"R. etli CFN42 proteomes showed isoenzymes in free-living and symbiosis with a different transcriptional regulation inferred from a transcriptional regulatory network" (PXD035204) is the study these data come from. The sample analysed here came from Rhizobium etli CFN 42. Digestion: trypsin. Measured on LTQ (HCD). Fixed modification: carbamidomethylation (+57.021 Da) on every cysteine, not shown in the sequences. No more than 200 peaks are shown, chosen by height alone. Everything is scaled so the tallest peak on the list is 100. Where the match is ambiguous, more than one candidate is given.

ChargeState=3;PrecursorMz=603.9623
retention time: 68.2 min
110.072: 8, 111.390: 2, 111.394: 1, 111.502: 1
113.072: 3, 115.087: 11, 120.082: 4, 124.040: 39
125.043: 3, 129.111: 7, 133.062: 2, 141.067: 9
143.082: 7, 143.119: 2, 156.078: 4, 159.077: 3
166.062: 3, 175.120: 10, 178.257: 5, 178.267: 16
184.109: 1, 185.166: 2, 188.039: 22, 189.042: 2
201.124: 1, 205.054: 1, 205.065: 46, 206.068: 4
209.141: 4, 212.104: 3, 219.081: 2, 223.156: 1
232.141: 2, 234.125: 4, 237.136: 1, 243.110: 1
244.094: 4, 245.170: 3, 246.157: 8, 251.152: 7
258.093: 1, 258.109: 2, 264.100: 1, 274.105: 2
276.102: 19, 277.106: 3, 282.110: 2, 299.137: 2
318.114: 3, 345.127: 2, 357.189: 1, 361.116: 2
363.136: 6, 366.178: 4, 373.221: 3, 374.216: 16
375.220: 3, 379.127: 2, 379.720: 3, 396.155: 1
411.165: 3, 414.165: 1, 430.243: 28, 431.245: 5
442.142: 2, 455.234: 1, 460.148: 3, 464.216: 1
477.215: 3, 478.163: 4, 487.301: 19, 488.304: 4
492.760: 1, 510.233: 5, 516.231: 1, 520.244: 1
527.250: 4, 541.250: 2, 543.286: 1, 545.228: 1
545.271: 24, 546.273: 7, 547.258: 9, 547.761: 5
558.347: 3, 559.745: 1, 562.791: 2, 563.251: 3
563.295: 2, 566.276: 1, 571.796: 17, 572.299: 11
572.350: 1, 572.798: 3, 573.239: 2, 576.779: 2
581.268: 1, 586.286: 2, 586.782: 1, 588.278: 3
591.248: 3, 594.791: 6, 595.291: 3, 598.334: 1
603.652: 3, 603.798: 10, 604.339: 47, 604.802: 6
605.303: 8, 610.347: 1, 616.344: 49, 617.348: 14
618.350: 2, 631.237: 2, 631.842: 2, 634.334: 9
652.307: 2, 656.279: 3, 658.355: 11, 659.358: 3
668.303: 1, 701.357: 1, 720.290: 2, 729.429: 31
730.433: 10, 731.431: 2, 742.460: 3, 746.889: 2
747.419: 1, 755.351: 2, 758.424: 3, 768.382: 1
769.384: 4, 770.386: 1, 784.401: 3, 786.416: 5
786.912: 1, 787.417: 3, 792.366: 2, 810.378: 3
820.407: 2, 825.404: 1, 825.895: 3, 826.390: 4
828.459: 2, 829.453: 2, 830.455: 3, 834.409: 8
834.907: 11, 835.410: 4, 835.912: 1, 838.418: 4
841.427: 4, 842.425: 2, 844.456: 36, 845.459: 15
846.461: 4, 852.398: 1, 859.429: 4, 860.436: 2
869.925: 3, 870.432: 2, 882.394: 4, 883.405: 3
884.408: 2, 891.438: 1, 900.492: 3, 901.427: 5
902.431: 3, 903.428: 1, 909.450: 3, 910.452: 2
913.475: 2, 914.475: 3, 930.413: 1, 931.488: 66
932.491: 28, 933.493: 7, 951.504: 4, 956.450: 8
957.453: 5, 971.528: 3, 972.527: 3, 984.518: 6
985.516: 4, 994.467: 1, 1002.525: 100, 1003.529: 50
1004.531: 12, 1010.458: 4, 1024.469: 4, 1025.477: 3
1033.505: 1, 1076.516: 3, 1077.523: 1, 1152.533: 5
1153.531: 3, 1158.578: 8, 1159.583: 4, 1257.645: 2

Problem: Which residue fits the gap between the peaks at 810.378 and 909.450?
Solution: Gap: 99.072 | Match: valine (V) | Residue mass: 99.068

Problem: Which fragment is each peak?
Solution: 110.072 (H immonium), 115.087 (a2), 143.082 (b2), 175.120 (y1), 258.109 (b3), 373.221 (y3), 430.243 (y4), 431.245 (y4 isotope), 545.271 (y5), 546.273 (y5 isotope), 652.307 (b7), 658.355 (y6), 659.358 (y6 isotope), 768.382 (y15-NH3²⁺), 769.384 (y7-NH3), 770.386 (y7-NH3 isotope), 786.416 (y7), 787.417 (y7 isotope), 792.366 (b9-H2O), 810.378 (b9), 825.404 (y16-H2O²⁺), 825.895 (y16-NH3²⁺), 826.390 (y16-NH3²⁺ isotope), 834.409 (y16²⁺), 834.907 (y16²⁺ isotope), 835.410 (y16²⁺ 2nd isotope), 835.912 (y16²⁺ 3rd isotope), 869.925 (y17²⁺), 870.432 (y17²⁺ isotope), 891.438 (b10-H2O), 909.450 (b10), 910.452 (b10 isotope), 1024.469 (b11), 1025.477 (b11 isotope), 1152.533 (b12), 1153.531 (b12 isotope), 1158.578 (y11), 1159.583 (y11 isotope), 1257.645 (y12)

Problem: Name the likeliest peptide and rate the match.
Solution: AADGTHVGTVDQLDGPTR
Confidence in the match: 99%
Other contenders: none close

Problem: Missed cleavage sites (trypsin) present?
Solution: Zero.

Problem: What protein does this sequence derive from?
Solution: Hypothetical conserved protein (RHE_CH02503, Q2K7A6), residues 15 to 32.

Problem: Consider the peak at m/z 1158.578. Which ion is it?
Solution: Ion y11 is the peak at m/z 1158.578: the last 11 residues (GTVDQLDGPTR), charge 1+.

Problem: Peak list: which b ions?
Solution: b2, b3, b7, b9, b10, b11 and b12.